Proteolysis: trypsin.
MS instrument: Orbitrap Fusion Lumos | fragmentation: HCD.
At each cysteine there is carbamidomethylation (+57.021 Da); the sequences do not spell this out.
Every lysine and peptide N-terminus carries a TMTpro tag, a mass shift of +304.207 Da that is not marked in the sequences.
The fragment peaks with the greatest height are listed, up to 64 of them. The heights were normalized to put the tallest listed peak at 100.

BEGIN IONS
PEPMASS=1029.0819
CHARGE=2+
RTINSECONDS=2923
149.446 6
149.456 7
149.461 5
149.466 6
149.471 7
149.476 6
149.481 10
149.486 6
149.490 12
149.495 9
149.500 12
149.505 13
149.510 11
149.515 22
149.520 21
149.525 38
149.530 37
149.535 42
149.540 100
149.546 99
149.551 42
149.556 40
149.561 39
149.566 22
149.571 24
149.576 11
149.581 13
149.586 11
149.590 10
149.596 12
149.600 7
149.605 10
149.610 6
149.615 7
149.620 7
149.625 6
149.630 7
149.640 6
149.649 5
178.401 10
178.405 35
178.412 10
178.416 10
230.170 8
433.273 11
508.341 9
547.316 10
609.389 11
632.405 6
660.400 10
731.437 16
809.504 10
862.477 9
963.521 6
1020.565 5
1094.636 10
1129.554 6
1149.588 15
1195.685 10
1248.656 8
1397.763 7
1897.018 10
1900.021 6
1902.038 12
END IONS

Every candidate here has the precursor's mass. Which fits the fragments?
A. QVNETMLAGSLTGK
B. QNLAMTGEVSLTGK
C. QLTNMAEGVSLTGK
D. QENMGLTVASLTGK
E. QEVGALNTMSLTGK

(B)
Looking at matched b and y ions, we get 5 for A, 14 for B, 8 for C, 5 for D and 5 for E.

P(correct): 0.99
Fragment ions:
- b1, 433.273
- y2, 508.341
- b2, 547.316
- y3, 609.389
- a3, 632.405
- b3, 660.400
- b4, 731.437
- y5, 809.504
- b5, 862.477
- b6, 963.521
- y8, 1094.636
- b8, 1149.588
- y9, 1195.685
- b9, 1248.656
- y11, 1397.763